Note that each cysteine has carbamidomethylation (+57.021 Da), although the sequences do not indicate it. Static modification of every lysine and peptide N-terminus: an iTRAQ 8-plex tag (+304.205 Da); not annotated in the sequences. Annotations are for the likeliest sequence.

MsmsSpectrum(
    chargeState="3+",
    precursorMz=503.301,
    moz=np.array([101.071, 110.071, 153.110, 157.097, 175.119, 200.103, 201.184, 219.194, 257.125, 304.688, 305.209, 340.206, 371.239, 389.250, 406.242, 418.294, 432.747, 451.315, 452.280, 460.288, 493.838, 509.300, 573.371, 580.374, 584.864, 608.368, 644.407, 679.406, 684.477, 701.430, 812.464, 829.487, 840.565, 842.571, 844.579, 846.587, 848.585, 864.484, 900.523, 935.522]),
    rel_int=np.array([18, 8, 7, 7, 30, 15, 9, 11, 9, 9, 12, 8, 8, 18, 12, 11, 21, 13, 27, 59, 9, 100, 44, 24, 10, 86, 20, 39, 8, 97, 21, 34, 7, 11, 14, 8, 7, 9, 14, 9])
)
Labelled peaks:
m/z 175.119: y1 +R
m/z 389.250: y3 +TL
m/z 460.288: y4 +A
m/z 573.371: y5 +I
m/z 644.407: y6 +A
m/z 701.430: y7 +G
m/z 829.487: y8 +Q
m/z 900.523: y9 +A
m/z 452.280: b1 +F
m/z 509.300: b2 +G
m/z 608.368: b3 +V
m/z 679.406: b4 +A
m/z 864.484: b6 +QG
m/z 935.522: b7 +A
m/z 371.239: y3-H2O
m/z 812.464: y8-NH3
m/z 406.242: y8-H2O++
m/z 580.374: a3
m/z 157.097: internal-GV
m/z 200.103: internal-AQ
m/z 257.125: internal-AQG
m/z 101.071: Q immonium
m/z 305.209: cleaved tag
Assignment: FGVAQGAIATLR
Reliability: 99%
Other candidates: none
Mods: only the fixed ones
Formula: C61[13C]7H114N19[15N]O18
Calculated monoisotopic mass: 1506.8825 Da
Explained intensity: 81%
Backbone bonds with an ion: 10 of 11
Source protein: Conserved oligomeric Golgi complex subunit 1 (PHATRDRAFT_47184, B7G2S4)

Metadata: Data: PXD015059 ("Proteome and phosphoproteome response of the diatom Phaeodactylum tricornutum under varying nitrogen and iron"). Taxonomy: Phaeodactylum tricornutum. Conditions of this sample: material: cells. Digest: trypsin. The data come from LTQ Orbitrap Velos.